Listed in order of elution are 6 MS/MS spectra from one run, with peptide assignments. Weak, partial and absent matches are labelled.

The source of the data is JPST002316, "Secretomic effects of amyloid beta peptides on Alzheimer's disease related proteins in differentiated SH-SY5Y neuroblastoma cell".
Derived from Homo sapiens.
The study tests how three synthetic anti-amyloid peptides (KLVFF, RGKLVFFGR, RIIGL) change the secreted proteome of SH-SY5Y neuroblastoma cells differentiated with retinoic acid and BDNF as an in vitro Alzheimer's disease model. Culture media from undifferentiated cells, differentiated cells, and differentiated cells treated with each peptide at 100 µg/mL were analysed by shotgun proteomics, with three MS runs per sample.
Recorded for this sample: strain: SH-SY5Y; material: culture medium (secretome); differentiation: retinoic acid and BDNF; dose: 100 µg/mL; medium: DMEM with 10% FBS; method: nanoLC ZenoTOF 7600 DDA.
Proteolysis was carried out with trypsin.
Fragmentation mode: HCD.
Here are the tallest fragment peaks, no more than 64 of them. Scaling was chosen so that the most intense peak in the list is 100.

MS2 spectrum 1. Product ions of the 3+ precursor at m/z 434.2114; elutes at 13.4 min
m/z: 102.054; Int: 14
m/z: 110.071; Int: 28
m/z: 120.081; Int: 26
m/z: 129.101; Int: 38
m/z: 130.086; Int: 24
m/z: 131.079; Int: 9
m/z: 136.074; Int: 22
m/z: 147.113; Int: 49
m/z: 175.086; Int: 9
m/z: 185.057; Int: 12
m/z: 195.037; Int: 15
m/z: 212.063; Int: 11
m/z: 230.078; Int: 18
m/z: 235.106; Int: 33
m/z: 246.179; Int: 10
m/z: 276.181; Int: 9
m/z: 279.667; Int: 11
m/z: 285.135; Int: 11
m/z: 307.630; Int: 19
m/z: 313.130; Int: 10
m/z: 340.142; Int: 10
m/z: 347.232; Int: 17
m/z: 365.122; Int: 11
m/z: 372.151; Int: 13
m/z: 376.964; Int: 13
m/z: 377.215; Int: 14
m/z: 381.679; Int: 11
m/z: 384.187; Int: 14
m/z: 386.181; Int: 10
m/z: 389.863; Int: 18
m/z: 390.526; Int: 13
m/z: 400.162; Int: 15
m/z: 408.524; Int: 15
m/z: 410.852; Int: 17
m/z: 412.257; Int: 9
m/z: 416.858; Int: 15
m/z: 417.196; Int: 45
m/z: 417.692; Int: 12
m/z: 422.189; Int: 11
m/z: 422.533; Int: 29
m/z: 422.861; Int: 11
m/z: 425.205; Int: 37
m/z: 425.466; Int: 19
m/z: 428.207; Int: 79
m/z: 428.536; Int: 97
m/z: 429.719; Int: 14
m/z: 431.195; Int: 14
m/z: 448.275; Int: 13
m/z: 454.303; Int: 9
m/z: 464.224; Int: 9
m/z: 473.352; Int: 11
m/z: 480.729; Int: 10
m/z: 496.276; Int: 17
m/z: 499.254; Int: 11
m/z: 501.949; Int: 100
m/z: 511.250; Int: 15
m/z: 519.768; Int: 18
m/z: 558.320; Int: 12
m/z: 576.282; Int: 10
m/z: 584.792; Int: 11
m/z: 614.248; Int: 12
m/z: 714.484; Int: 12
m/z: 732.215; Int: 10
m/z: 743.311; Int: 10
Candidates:
1) DFHVDEQT[-18.0106]TVK: 0.60
2) DFHVDE[-18.0106]QTTVK: 0.15
3) DFHVDEQTT[-18.0106]VK: 0.10
4) something else: 0.15
From protein: Alpha-1-antiproteinase (SERPINA1, P34955)
Location: 229-239
Peak annotations (first sequence): {"y(1)+": 147.11, "y(2)+": 246.18, "y(3)+": 347.23, "y(5)+": 558.32, "y(5)++": 279.67, "y(9)++": 519.77, "b(3)+": 400.16, "b(5)+": 614.25, "b(5)++": 307.63, "b(6)+": 743.31, "b(6)++": 372.15, "y(1)-H2O+": 129.10, "y(1)-NH3+": 130.09, "y(4)-H2O+": 412.26, "y(9)-NH3++": 511.25, "y(10)-NH3++": 584.79, "a(2)+": 235.11, "precursor-H2O+++": 428.21, "precursor-NH3+++": 428.54, "internal FH": 285.14, "imm. E": 102.05, "imm. H": 110.07, "imm. F": 120.08}

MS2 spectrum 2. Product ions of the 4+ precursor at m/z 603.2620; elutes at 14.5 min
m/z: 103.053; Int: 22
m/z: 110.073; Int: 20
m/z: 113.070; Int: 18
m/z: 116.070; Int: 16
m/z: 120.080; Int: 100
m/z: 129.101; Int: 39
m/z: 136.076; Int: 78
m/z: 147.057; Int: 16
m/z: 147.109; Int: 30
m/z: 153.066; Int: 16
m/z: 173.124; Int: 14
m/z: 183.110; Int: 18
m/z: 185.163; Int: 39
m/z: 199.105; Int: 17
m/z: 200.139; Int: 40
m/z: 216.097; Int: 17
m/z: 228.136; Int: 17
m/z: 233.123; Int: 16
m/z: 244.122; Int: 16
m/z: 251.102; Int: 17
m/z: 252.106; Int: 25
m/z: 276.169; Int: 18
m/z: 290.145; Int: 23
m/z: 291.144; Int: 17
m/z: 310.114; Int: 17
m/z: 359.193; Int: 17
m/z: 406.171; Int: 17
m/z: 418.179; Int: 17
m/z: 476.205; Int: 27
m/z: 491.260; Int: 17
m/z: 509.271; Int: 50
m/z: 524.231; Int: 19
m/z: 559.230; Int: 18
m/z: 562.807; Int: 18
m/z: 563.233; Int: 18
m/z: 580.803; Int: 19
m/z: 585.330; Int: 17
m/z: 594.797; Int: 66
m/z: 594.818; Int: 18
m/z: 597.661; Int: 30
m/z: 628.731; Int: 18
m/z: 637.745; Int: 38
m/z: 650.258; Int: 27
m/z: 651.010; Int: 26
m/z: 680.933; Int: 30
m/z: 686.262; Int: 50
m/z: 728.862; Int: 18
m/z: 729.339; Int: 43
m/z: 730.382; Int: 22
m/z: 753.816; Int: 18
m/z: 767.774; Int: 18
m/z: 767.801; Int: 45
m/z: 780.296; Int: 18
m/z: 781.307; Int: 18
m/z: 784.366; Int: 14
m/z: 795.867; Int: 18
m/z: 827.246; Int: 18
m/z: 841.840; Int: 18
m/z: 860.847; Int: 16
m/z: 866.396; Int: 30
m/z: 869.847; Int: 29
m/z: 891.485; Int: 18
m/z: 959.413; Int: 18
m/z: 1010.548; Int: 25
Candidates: unassigned

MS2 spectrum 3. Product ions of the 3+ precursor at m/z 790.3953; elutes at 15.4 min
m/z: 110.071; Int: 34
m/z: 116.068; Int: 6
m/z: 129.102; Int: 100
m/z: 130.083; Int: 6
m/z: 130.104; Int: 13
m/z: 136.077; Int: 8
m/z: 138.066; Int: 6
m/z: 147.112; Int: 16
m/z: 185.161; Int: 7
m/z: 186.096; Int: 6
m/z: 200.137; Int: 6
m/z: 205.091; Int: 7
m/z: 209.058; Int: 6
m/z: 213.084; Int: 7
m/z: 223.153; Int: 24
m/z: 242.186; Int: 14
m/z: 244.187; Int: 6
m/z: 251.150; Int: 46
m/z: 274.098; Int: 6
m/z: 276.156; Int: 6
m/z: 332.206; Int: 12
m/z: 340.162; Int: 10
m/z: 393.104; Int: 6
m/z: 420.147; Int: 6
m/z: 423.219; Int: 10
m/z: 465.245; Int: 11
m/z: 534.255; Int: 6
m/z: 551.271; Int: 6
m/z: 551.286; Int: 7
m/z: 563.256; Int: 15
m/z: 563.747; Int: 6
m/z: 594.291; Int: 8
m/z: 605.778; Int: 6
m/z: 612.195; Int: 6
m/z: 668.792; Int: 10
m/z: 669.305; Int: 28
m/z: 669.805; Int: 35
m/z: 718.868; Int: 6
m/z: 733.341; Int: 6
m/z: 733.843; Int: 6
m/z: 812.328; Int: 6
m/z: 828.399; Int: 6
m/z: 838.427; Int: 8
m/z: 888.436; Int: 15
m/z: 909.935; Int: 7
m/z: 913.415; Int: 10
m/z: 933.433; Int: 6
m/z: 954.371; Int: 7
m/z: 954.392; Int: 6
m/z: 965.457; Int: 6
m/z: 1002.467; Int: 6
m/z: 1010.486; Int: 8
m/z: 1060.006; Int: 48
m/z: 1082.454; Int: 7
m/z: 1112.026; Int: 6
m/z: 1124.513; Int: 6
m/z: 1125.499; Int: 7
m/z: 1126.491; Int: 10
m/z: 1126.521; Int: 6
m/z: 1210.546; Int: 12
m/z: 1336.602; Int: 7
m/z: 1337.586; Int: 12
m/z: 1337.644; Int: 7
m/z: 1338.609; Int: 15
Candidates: not identified

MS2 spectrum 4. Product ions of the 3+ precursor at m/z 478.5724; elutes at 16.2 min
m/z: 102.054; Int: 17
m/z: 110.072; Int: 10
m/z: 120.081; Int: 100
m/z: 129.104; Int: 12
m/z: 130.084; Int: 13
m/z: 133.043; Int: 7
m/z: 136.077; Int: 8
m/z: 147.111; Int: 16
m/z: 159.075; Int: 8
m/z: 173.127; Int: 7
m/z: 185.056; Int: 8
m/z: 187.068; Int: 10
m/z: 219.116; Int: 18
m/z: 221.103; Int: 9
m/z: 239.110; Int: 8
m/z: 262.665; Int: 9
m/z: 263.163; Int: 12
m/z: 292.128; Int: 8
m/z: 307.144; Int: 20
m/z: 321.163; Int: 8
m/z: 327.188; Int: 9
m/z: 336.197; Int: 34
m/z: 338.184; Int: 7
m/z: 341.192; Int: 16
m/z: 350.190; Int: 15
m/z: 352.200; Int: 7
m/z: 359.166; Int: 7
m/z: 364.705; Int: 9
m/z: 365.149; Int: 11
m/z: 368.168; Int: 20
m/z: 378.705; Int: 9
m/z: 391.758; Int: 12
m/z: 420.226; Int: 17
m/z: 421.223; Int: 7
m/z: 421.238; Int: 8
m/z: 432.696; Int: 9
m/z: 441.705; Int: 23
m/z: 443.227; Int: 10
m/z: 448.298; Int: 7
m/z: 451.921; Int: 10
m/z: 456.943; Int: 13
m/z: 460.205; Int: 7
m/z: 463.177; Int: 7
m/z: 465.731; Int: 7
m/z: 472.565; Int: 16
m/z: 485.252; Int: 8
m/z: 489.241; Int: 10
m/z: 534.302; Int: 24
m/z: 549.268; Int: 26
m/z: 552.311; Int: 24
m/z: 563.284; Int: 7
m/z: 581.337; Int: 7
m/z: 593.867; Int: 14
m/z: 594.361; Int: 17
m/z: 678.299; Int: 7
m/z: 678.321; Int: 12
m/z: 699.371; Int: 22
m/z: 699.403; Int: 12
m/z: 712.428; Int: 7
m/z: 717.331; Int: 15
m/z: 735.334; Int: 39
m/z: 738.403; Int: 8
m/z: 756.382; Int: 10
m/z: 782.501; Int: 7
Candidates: no peptide assigned

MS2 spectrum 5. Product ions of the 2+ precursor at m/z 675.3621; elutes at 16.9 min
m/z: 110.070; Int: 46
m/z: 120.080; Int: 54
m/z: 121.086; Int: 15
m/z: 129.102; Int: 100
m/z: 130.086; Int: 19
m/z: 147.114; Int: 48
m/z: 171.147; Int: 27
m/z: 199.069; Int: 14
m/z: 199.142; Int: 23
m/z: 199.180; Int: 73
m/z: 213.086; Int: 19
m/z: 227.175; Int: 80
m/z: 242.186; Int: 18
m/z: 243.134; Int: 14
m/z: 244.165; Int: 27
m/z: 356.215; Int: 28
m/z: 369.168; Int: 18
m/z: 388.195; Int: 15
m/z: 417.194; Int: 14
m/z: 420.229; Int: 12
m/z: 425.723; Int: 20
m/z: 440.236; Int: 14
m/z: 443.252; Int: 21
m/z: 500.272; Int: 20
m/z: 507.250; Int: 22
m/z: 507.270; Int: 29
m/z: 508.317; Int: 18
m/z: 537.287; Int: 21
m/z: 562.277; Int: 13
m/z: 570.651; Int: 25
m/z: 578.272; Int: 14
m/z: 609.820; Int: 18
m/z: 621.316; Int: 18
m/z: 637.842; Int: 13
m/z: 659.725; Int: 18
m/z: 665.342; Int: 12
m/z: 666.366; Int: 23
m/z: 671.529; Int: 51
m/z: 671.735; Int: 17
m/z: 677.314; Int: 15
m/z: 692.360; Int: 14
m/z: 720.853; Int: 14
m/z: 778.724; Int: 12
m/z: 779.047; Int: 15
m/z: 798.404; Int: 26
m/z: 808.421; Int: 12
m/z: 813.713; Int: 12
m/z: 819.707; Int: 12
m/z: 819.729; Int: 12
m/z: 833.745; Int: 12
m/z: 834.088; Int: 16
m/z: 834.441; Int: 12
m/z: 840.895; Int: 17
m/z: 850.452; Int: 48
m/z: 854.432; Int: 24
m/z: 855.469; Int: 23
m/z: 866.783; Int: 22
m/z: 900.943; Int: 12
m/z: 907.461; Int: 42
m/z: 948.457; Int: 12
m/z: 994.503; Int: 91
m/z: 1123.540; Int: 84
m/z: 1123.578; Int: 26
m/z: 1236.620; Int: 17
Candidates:
1) ILESGPFVSC[+71.0371]VK: 0.75
2) something else: 0.25
Peak annotations: {"y(1)+": 147.11, "y(3)+": 420.23, "y(4)+": 507.25, "y(7)+": 850.45, "y(7)++": 425.72, "y(8)+": 907.46, "y(9)+": 994.50, "y(10)+": 1123.54, "y(10)++": 562.28, "y(11)+": 1236.62, "b(2)+": 227.18, "b(3)+": 356.22, "b(4)+": 443.25, "b(5)+": 500.27, "y(1)-H2O+": 129.10, "y(1)-NH3+": 130.09, "y(11)-H2O++": 609.82, "a(2)+": 199.18, "precursor-H2O++": 666.37, "internal LE": 243.13, "imm. F": 120.08}

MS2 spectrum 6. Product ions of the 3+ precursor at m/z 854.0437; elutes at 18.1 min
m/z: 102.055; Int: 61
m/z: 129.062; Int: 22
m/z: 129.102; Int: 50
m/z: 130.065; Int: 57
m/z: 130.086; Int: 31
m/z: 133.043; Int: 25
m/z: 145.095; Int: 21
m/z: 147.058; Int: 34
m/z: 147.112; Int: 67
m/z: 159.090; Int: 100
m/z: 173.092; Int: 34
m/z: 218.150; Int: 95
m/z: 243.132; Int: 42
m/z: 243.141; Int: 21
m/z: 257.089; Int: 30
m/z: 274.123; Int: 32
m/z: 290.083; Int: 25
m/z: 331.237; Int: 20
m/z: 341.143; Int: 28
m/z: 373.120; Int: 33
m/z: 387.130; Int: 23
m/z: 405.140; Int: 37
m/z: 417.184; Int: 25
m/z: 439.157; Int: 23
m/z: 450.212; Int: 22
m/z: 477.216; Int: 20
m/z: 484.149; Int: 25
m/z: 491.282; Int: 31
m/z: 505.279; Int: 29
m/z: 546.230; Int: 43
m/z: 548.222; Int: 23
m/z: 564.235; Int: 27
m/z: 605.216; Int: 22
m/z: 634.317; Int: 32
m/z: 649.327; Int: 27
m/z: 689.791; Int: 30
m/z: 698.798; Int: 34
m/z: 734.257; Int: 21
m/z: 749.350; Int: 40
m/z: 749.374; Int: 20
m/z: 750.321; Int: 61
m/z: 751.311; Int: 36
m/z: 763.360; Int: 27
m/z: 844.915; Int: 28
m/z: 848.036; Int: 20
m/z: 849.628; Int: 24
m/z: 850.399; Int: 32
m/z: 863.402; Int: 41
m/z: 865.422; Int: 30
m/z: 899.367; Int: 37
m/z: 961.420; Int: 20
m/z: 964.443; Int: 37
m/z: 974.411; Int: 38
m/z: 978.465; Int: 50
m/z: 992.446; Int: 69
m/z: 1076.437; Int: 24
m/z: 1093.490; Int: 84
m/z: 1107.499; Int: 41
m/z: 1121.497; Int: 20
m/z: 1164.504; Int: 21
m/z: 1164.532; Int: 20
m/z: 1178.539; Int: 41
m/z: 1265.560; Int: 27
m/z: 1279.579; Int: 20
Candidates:
1) WSGFSGGAIEC[+57.0215]ETAENTEEC[+71.0371]IAK: 0.90
Chemical formula: C107H162N28O41S2
From protein: Serotransferrin (TF, Q29443)
Location: 380-402
Order taken from the database: W1-S2, G3-A8, C11-E12, N16-T17
Peak annotations: {"y(1)+": 147.11, "y(2)+": 218.15, "y(3)+": 331.24, "y(4)+": 505.28, "y(5)+": 634.32, "y(6)+": 763.36, "y(8)+": 978.47, "y(9)+": 1107.50, "y(10)+": 1178.54, "y(11)+": 1279.58, "b(2)+": 274.12, "b(8)+": 750.32, "b(9)+": 863.40, "b(10)+": 992.45, "y(1)-H2O+": 129.10, "y(1)-NH3+": 130.09, "y(8)-NH3+": 961.42, "precursor-H2O+++": 848.04, "imm. E": 102.06, "imm. C(cam)": 133.04, "imm. W": 159.09}